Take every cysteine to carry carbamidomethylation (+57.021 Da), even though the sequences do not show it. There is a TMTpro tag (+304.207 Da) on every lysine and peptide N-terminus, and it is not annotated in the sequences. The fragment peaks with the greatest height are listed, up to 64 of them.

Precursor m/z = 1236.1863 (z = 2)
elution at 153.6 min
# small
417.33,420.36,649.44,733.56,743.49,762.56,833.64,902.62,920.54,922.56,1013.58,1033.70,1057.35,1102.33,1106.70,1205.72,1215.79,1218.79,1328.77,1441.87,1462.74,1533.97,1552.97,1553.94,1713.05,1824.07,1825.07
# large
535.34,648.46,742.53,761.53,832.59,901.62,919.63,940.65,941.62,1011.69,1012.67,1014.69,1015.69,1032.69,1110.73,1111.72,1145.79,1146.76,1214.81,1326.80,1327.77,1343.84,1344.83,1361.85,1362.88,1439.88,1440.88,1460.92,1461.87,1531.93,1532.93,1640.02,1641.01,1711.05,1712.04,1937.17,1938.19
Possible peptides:
- DDLIASILSEVAPTPLDELR (0.99)
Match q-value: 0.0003
From protein: 1-phosphatidylinositol 4,5-bisphosphate phosphodiesterase beta-3 (PLCB3, Q01970)
Observed mass: 2470.358 Da
Stretches of unproven order: S9-E10, P13-T14, P15-D17, E18-R20
Fragment ions: 417.33 -> y3, 420.36 -> b1, 535.34 -> b2, 648.46 -> b3, 649.44 -> b3 M+1, 733.56 -> a4, 742.53 -> y6, 761.53 -> b4, 762.56 -> b4 M+1, 832.59 -> b5, 833.64 -> b5 M+1, 901.62 -> b6-H2O, 919.63 -> b6, 920.54 -> b6 M+1, 922.56 -> y8-H2O, 940.65 -> y8, 941.62 -> y8 M+1, 1011.69 -> y9, 1012.67 -> y9 M+1, 1014.69 -> b7-H2O, 1015.69 -> b7-H2O M+1, 1032.69 -> b7, 1033.70 -> b7 M+1, 1110.73 -> y10, 1111.72 -> y10 M+1, 1145.79 -> b8, 1146.76 -> b8 M+1, 1214.81 -> b9-H2O, 1215.79 -> b9-H2O M+1, 1326.80 -> y12, 1327.77 -> y12 M+1, 1343.84 -> b10-H2O, 1344.83 -> b10-H2O M+1, 1361.85 -> b10, 1362.88 -> b10 M+1, 1439.88 -> y13, 1440.88 -> y13 M+1, 1460.92 -> b11, 1461.87 -> b11 M+1, 1531.93 -> b12, 1532.93 -> b12 M+1, 1552.97 -> y14, 1553.94 -> y14 M+1, 1640.02 -> y15, 1641.01 -> y15 M+1, 1711.05 -> y16, 1712.04 -> b14-H2O, 1713.05 -> b14-H2O M+1, 1824.07 -> y17, 1825.07 -> y17 M+1, 1937.17 -> y18

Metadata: The sample was taken from Homo sapiens. The sample: strain: HEK293A; material: cells; extract: streptavidin pulldown of biotinylated proteins; multiplexed conditions: Galphaq(Q209L)-TurboID, Galphaq(wild type)-TurboID, TurboID-CaaX control. The digesting enzyme was trypsin. Setup: Orbitrap Fusion, CID. Fragment m/z values are accurate only to about 0.5.